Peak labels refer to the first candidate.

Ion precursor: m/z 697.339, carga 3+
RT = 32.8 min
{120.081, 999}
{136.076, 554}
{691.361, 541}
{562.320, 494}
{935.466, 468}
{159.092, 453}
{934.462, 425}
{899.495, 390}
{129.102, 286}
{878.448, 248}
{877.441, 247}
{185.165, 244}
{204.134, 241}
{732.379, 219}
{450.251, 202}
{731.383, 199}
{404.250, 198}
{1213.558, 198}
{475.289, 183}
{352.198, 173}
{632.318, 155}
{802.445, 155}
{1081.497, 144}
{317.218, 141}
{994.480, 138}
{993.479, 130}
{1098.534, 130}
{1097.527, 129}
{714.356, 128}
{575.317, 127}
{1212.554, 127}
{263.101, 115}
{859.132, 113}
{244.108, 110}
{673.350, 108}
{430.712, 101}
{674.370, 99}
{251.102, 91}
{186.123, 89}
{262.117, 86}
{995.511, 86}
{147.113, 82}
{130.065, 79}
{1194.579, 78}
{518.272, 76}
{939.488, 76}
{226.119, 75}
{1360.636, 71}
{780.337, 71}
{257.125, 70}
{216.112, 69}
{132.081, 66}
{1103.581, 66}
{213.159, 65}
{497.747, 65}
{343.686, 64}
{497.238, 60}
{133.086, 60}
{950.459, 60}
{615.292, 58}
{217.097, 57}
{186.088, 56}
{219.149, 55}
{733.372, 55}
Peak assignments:
| m/z | ion |
|---|---|
| 120.08 | Imm-F |
| 129.10 | y1-H2O |
| 136.08 | Imm-Y |
| 147.11 | y1 |
| 159.09 | Imm-W |
| 186.12 | y2-H2O |
| 204.13 | y2 |
| 244.11 | b2-H2O |
| 262.12 | b2 |
| 263.10 | int FD |
| 317.22 | y3 |
| 404.25 | y4 |
| 430.71 | y8-NH3 2+ |
| 475.29 | y5 |
| 497.24 | b8 2+ |
| 518.27 | b4 |
| 562.32 | y6 |
| 615.29 | b5-NH3 |
| 632.32 | b5 |
| 673.35 | y7-H2O |
| 691.36 | y7 |
| 714.36 | b6-NH3 |
| 731.38 | b6 |
| 877.44 | y8 |
| 878.45 | b7 |
| 934.46 | y9 |
| 935.47 | y9 13C |
| 993.48 | b8 |
| 994.48 | b8 13C |
| 1097.53 | y10 |
| 1098.53 | y10 13C |
| 1212.55 | y11 |
| 1213.56 | b10 |
Top hit: FNKQNVFDYGWESASLGK (0.99)
Mods: none
Chemical formula: C96H136N24O29
Theoretical neutral mass: 2088.9905 Da
Explained intensity: 70%
Backbone bonds with an ion: 15 of 17
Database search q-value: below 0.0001
From protein: PA14 domain-containing protein (Amuc_1246, B2URI6)
Precursor neutral mass: 2088.995 Da

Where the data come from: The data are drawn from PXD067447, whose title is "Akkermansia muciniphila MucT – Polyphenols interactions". Sample: Akkermansia muciniphila ATCC BAA-835. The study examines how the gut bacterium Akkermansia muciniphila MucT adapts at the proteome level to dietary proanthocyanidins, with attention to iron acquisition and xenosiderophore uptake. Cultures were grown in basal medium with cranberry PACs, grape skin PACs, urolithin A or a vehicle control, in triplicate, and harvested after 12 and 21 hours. Sample details: strain: MucT (ATCC BAA-835); material: cells; medium: basal medium; treatment: vehicle control; time: 12 h. The proteins underwent trypsin digestion. Instrument and fragmentation method: Orbitrap Exploris 480, HCD.